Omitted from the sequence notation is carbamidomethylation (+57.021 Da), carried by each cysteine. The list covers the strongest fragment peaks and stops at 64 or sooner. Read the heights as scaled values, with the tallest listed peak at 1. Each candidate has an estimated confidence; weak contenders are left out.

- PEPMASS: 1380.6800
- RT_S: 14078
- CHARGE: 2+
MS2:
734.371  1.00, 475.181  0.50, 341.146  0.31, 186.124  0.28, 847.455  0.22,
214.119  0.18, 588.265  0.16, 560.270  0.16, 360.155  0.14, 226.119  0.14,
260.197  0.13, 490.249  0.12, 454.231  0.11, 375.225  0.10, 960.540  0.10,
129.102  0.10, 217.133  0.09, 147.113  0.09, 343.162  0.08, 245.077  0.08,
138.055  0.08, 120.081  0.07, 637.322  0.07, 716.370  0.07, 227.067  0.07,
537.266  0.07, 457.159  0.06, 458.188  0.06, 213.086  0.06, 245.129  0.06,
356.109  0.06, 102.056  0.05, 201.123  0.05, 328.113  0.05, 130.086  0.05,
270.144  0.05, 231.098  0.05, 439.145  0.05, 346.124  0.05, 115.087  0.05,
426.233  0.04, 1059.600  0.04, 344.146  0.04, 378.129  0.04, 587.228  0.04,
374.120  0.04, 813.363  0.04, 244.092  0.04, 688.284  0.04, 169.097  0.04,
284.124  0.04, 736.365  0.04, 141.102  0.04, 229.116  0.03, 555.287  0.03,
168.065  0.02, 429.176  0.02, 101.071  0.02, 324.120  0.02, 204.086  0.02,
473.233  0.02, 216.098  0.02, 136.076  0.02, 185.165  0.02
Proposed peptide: NVEDETPQDLTEESLVLLPFDDLK isolated at M+1
Reliability: very likely
Other possibilities: none found
Modifications: none
Share of listed intensity explained: 84%
Bonds covered: 14 of 23
Taxon: Homo sapiens
Neutral mass: 2759.345 Da (M+1 peak)
Order not shown by the fragments: N1-V2, P7-L15
Peak annotations:
* 147.113 = y1
* 260.197 = y2
* 375.225 = y3
* 490.249 = y4
* 637.322 = y5
* 734.371 = y6
* 847.455 = y7
* 960.540 = y8
* 1059.600 = y9
* 214.119 = b2
* 343.162 = b3
* 458.188 = b4
* 587.228 = b5
* 688.284 = b6
* 129.102 = y1-18
* 130.086 = y1-17
* 186.124 = a2
* 201.123 = int. SL
* 213.086 = int. ET-18
* 216.098 = int. QD-28
* 217.133 = int. PF-28
* 226.119 = int. PQ
* 227.067 = int. ED-18
* 229.116 = int. VE
* 231.098 = int. ET
* 244.092 = int. QD
* 245.077 = int. ED
* 245.129 = int. PF
* 328.113 = int. DET-18
* 341.146 = int. PQD
* 344.146 = int. VED
* 346.124 = int. DET
* 356.109 = int. EDE-18
* 360.155 = int. PFD
* 374.120 = int. EDE
* 378.129 = int. FDD
* 454.231 = int. PQDL
* 475.181 = int. PFDD
* 588.265 = int. PFDDL
* 101.071 = imm Q
* 102.056 = imm E
* 120.081 = imm F

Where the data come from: Source organism: Homo sapiens. Sample details: strain: HUVEC (primary human umbilical vein endothelial cells); material: endothelial cells; treatment: interleukin 1-beta; extract: cytoplasmic fraction; method: Q Exactive, data-dependent acquisition, label-free. Digestion protease: trypsin. Fragmentation was carried out by HCD.